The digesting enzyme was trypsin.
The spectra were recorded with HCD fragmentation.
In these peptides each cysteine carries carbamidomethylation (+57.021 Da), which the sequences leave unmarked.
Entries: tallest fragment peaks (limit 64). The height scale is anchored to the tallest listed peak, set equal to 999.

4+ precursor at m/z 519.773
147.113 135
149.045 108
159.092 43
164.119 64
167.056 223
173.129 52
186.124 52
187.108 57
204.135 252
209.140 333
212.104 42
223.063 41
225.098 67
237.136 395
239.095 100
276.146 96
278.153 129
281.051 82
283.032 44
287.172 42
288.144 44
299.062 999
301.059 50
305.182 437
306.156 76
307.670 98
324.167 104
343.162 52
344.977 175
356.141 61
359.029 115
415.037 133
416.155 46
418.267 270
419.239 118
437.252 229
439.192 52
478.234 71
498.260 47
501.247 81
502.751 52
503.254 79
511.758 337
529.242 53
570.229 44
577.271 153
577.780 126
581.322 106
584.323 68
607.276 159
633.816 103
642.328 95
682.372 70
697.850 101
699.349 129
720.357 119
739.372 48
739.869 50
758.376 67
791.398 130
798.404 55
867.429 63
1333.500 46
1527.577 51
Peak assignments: 147.113 = y1, 204.135 = y2, 305.182 = y3, 418.267 = y4, 682.372 = y6, 498.260 = y13+++, 237.136 = b2, 324.167 = b3, 437.252 = b4, 584.323 = b5, 699.349 = b6, 511.758 = b9++, 577.271 = b10++, 633.816 = b11++, 697.850 = b12++, 186.124 = y2-H2O, 187.108 = y2-NH3, 287.172 = y3-H2O, 306.156 = b3-H2O, 419.239 = b4-H2O, 867.429 = b8-H2O, 502.751 = b9-H2O++, 739.372 = b13-H2O++, 739.869 = b13-NH3++, 209.140 = a2, 225.098 = int SH, 356.141 = int SHM, 439.192 = int DVSH
Proposed sequence: HVSLFDVSHMLQTYITGK, 0.99
Intensity explained: 49% | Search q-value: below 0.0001 | Stretches of unproven order: H1-V2, V7-H9, T13-Y14